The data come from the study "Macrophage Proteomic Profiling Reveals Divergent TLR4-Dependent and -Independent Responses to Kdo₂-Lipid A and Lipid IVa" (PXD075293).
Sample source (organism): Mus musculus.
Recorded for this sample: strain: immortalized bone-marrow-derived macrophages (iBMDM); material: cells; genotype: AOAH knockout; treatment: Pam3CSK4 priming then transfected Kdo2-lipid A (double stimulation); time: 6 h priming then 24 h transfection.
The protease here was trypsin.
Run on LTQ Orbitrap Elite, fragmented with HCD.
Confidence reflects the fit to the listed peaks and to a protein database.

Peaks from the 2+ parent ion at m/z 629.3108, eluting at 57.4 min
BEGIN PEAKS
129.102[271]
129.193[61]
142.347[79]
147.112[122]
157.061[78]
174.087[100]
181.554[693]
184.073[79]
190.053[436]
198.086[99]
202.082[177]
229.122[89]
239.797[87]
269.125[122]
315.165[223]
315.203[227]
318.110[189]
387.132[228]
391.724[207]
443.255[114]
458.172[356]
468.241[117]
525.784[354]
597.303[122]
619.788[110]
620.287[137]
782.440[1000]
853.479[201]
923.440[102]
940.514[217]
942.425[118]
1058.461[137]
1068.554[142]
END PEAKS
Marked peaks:
m/z 129.102: y1-H2O
m/z 147.112: y1
m/z 190.053: b1
m/z 315.203: y3
m/z 318.110: b2
m/z 387.132: b3-H2O
m/z 391.724: y7(2+)
m/z 443.255: y4
m/z 458.172: b4-H2O
m/z 468.241: internal-PLEQ
m/z 525.784: y10-H2O(2+)
m/z 782.440: y7
m/z 853.479: y8
m/z 940.514: y9
m/z 1068.554: y10
Leading candidate: (+42.01)-M(+15.99)QSAPLEQPAK (prob. 99%)
Mods: acetylation on the N-terminus and oxidation on M1; Formula: C53H88N14O19S; Monoisotopic mass: 1256.6071 Da; Error: -0.0 ppm; From protein: Deoxynucleoside triphosphate triphosphohydrolase SAMHD1 (Samhd1, Q60710); Location: 32-42; Protein's organism: Mus musculus